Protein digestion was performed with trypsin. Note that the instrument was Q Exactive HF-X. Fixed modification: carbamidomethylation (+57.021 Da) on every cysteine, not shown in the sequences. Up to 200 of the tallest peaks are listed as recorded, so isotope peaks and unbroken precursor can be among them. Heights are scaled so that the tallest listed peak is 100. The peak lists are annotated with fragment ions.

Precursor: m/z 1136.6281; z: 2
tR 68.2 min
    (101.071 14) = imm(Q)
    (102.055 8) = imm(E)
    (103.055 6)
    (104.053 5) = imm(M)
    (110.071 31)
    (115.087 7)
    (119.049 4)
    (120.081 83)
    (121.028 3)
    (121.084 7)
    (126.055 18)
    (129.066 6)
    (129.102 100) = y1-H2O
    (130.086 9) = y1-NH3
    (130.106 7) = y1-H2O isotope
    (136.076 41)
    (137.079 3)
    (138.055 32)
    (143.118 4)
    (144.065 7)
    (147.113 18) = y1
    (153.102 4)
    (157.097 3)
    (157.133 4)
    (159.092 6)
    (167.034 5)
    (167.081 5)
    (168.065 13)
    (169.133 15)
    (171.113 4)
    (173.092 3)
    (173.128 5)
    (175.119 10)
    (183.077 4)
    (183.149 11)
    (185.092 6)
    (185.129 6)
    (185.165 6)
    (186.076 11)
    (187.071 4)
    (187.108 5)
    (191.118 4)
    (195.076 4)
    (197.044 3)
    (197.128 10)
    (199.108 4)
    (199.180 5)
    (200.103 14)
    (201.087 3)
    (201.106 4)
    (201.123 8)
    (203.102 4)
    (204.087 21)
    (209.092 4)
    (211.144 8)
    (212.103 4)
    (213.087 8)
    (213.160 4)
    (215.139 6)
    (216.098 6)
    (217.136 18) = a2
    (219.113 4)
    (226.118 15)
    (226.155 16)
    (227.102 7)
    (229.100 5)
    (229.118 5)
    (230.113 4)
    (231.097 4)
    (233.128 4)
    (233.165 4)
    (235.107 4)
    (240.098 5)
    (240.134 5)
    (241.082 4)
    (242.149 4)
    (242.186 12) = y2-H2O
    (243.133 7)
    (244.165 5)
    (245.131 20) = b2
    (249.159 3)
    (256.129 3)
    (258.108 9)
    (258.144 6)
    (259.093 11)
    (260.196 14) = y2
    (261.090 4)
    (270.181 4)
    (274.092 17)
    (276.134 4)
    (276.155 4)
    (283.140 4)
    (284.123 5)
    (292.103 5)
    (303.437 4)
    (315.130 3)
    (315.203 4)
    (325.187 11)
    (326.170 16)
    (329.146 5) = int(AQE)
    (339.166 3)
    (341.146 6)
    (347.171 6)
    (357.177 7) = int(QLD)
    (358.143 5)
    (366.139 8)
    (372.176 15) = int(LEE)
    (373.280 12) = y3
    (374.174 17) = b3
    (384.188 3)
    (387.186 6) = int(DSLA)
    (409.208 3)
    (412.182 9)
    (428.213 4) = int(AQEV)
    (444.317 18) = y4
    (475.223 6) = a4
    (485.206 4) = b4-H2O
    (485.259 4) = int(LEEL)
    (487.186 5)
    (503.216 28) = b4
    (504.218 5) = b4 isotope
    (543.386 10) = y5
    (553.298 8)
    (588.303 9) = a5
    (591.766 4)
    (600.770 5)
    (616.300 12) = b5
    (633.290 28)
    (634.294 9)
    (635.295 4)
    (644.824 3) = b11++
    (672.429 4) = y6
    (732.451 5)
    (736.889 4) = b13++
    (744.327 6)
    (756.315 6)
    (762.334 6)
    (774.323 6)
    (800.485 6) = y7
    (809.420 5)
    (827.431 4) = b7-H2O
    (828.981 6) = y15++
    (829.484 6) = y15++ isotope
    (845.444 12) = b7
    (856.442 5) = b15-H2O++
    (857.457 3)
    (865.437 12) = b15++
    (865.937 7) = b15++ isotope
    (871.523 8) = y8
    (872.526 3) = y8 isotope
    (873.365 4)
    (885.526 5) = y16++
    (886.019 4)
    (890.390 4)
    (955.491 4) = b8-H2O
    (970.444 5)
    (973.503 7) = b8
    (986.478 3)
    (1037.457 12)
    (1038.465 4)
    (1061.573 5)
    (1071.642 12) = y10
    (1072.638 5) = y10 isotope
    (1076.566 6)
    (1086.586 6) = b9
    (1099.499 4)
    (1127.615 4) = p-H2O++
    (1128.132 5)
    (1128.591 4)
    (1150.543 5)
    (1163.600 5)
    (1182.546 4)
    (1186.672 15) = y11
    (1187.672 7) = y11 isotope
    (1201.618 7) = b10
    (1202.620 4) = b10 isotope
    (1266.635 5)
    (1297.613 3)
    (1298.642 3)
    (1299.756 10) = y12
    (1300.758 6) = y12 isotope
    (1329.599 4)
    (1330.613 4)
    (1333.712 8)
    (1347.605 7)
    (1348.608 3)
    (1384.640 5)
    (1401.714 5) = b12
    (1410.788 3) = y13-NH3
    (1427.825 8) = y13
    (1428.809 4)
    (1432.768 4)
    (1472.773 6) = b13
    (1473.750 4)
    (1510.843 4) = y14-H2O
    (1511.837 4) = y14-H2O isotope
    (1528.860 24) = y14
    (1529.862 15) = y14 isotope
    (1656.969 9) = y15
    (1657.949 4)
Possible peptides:
1) MLEELKTQLDSLAQEVALLK	almost certain
Elemental formula: C100H174N24O33S; Monoisotopic mass: 2271.2396 Da; Error: +0.9 ppm; Explained intensity: 39%; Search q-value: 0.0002; Stretches of unproven order: M1-L2
Apparently also in the isolation window: EGSQEKDPVETFPVQLDLTTNPQGESLDVSFLFQEPMEEK [z=4] - 187.071 b2, 276.155 y2, 633.290 y5, 762.334 y6, 774.323 b7, 890.390 y7, 970.444 b9, 1037.457 y8, 1150.543 y9, 1297.613 y10, 1347.605 b12, 1384.640 y11